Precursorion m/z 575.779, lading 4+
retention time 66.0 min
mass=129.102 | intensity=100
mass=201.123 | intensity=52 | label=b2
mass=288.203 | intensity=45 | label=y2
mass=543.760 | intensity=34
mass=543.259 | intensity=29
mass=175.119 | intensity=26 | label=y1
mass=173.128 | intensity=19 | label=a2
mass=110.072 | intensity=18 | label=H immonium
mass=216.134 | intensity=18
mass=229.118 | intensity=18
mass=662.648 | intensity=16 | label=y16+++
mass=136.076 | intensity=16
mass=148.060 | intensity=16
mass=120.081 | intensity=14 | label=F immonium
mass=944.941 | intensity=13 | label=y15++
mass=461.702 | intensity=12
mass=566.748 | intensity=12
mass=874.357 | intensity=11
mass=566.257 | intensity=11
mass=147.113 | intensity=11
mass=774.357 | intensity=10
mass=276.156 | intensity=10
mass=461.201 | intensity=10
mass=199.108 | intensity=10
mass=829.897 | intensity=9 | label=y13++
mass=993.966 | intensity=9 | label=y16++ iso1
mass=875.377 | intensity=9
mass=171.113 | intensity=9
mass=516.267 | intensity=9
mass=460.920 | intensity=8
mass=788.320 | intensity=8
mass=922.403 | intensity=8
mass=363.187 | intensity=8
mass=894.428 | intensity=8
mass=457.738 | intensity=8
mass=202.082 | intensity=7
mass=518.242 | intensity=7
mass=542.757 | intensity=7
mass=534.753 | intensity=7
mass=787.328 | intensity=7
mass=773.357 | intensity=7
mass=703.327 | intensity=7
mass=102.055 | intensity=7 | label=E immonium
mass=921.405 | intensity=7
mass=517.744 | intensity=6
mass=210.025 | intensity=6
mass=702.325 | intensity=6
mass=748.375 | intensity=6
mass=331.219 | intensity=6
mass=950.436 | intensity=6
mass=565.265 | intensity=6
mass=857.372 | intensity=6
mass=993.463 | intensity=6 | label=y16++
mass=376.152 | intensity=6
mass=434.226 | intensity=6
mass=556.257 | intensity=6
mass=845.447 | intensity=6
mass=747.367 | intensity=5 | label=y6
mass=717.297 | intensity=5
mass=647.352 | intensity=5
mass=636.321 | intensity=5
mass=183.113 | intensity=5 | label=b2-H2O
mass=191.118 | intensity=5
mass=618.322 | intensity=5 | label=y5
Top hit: ISNPTEFQNHEKQESQDLR
How sure: 0.99
Mods: none
Formula: C96H150N30O36
Theoretical neutral mass: 2299.0829 Da
Matched intensity: 31%
Bonds covered: 8 of 18
From protein: Nucleolar and spindle-associated protein 1 (NUSAP1, Q9BXS6)
Protein positions: 110-128
Taxon: Homo sapiens
Observed mass: 2299.087 Da

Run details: Sample species: Homo sapiens. Conditions of this sample: strain: primary erythroid progenitor (CFU-E) cells; material: whole cell lysate; clinical group: healthy donor; treatment: unstimulated, growth factor deprived; method: label-free LC-MS/MS, Q Exactive. Enzymatic digestion was performed using trypsin. Peptide fragmentation: HCD.